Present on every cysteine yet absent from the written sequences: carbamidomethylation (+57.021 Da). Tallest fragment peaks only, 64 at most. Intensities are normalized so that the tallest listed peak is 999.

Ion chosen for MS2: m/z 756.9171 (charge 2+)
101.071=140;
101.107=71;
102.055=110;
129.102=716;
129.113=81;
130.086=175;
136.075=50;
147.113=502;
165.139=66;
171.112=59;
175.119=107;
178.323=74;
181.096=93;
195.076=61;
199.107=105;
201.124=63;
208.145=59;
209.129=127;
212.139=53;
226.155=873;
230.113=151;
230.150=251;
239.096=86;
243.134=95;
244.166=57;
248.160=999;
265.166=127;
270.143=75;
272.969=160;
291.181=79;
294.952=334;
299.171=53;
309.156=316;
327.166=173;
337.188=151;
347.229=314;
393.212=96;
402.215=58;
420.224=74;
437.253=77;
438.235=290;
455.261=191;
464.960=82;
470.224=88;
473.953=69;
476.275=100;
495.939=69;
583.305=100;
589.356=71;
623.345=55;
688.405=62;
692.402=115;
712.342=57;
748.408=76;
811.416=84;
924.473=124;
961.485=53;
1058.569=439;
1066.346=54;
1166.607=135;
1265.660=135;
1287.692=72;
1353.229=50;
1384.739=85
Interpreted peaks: 147.113: y1; 248.160: y2; 347.229: y3; 476.275: y4; 589.356: y5; 1058.569: y10; 1287.692: y12; 1384.739: y13; 226.155: b2; 455.261: b4; 623.345: b6; 924.473: b9; 1166.607: b11; 1265.660: b12; 129.102: y1-18; 130.086: y1-17; 230.150: y2-18; 208.145: b2-18; 209.129: b2-17; 437.253: b4-18; 438.235: b4-17; 101.107: a1; 748.408: prec-17^2; 171.112: internal PT-28; 181.096: internal PT-18; 199.107: internal PT; 201.124: internal VT; 230.113: internal TQ; 243.134: internal EL; 270.143: internal PAT; 309.156: internal PTQ-18; 327.166: internal PTQ; 470.224: internal PATAE; 583.305: internal PATAEL; 101.071: Imm-Q; 102.055: Imm-E
Proposed sequence: KPTQPATAELEVTK - secure
Modified residues: none
Molecular formula: C66H113N17O23
Precursor error: +0.1 ppm
Intensity explained: 75%
Measured neutral mass: 1511.820 Da
Order not shown by the fragments: T3-Q4, P5-A6, T7-E9

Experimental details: Sample source (organism): Xenopus laevis. Sample details: material: egg extract replicating chromatin; fraction: band 04. Protein digestion was performed with trypsin. Instrument = Orbitrap Fusion Lumos.